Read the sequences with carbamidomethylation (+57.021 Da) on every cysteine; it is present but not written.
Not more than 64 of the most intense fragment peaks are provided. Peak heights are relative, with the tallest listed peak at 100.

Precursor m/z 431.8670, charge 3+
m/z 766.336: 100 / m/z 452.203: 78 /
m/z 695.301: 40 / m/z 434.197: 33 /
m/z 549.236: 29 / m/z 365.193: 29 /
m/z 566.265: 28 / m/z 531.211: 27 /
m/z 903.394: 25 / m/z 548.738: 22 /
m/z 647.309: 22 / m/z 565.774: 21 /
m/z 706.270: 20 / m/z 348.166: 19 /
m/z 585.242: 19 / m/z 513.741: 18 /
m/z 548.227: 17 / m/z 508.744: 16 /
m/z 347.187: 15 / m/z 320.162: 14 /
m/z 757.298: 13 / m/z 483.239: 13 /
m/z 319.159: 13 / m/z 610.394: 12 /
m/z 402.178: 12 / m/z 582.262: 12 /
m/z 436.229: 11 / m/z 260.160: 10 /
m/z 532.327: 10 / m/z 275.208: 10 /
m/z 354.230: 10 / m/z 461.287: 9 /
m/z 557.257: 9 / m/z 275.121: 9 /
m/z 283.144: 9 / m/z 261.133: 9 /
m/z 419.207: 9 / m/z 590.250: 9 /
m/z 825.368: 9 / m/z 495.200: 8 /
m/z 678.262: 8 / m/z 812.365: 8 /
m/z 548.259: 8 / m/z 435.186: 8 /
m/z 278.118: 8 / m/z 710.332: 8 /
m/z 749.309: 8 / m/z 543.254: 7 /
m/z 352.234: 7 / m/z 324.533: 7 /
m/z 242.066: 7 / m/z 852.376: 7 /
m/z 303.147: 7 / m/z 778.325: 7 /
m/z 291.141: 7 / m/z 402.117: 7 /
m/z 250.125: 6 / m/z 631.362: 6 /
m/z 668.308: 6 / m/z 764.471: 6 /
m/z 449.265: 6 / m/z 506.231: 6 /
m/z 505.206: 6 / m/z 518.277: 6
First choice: YNLHAFNDGDK [0.99]
Formula: C57H80N16O19
Mass error: +0.5 ppm
Intensity explained: 44%
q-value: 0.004
From protein: Probable beta-glucosidase G (EDS130_LOCUS3468, A0A813QZX2)
Precursor neutral mass: 1292.579 Da
Residues the ladder does not order: N7-D8, G9-K11
Labelled peaks:
319.159  y3
548.227  y5
695.301  y6
766.336  y7
903.394  y8
452.203  y8++
508.744  y9++
565.774  y10++
278.118  b2
531.211  y5-NH3
678.262  y6-NH3
749.309  y7-NH3
557.257  y10-NH3++
582.262  b5-NH3
291.141  b5-H2O++
365.193  internal NLH
436.229  internal NLHA

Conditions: Taxonomy: Adineta vaga. Conditions of this sample: material: whole animal soluble protein extract. Digestion of the proteins employed trypsin. The instrument used was timsTOF Pro.